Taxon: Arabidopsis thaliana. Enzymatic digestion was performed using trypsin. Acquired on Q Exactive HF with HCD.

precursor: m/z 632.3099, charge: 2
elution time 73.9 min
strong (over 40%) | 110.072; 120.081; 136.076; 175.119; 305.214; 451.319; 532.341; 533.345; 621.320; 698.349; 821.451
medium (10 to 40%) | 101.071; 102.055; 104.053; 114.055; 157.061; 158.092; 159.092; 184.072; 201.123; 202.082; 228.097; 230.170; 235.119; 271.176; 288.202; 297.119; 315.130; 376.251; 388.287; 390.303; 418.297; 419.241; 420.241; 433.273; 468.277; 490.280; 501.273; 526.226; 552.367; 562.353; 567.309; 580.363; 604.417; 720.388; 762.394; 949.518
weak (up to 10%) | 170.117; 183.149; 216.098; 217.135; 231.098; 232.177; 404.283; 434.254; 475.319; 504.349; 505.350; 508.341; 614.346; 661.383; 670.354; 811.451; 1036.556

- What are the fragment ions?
  175.119 y1 +R; 288.202 y2 +I; 419.241 y3 +M; 490.280 y4 +A; 621.320 y5 +M; 720.388 y6 +V; 114.055 b1 +[Acetyl]-A; 228.097 b2 +N; 315.130 b3 +S; 158.092 y1-NH3; 271.176 y2-NH3; 297.119 b3-H2O; 526.226 b5-H2O; 101.071 imm Q; 104.053 imm M

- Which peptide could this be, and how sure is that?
  [Acetyl]-ANSQTVMAMIR - fairly high

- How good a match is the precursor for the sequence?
  Error -4.7 ppm vs. calculated m/z 632.3128.